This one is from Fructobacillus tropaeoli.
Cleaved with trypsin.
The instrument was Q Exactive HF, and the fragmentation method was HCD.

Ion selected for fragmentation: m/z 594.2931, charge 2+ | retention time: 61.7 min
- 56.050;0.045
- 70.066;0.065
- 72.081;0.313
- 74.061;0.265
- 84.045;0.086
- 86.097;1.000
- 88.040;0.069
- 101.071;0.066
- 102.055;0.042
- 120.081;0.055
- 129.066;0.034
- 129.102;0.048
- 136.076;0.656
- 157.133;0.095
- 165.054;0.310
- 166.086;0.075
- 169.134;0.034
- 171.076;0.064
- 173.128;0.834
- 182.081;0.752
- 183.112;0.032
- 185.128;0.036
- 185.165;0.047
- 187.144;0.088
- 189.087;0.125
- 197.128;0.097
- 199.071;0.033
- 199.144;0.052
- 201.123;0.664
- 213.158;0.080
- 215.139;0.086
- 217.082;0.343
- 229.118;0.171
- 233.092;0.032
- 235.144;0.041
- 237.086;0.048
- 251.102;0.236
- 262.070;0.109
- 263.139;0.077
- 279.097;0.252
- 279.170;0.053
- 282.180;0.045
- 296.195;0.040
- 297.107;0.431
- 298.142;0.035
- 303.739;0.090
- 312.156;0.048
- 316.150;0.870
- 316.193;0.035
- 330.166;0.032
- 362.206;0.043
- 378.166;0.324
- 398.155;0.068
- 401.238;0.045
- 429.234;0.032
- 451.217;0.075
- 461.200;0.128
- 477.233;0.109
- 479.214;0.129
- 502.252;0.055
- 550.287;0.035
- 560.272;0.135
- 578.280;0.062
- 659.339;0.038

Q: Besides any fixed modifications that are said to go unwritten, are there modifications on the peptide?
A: Negative.

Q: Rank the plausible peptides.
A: TVDYVVLTDY
How sure: 99%

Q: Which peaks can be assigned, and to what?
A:
- immonium V, 72.08
- a(1)+, 74.06
- immonium L/I, 86.10
- immonium D, 88.04
- immonium Y, 136.08
- a(2)+, 173.13
- y(1)+, 182.08
- b(2)-H2O+, 183.11
- int. VL-CO, 185.17
- int. LT-CO, 187.14
- int. TD-CO, 189.09
- int. LT-H2O, 197.13
- int. TD-H2O, 199.07
- int. VV, 199.14
- b(2)+, 201.12
- int. VL, 213.16
- int. LT, 215.14
- int. TD, 217.08
- int. YV-CO, 235.14
- int. YV, 263.14
- y(2)-H2O+, 279.10
- y(2)+, 297.11
- b(3)-H2O+, 298.14
- int. LTD-H2O, 312.16
- b(3)+, 316.15
- int. LTD, 330.17
- int. YVV, 362.21
- int. VDY, 378.17
- y(3)+, 398.16
- int. VLTD, 429.23
- a(4)+, 451.22
- b(4)-H2O+, 461.20
- int. VDYV, 477.23
- b(4)+, 479.21
- a(5)+, 550.29
- b(5)-H2O+, 560.27
- b(5)+, 578.28
- b(6)-H2O+, 659.34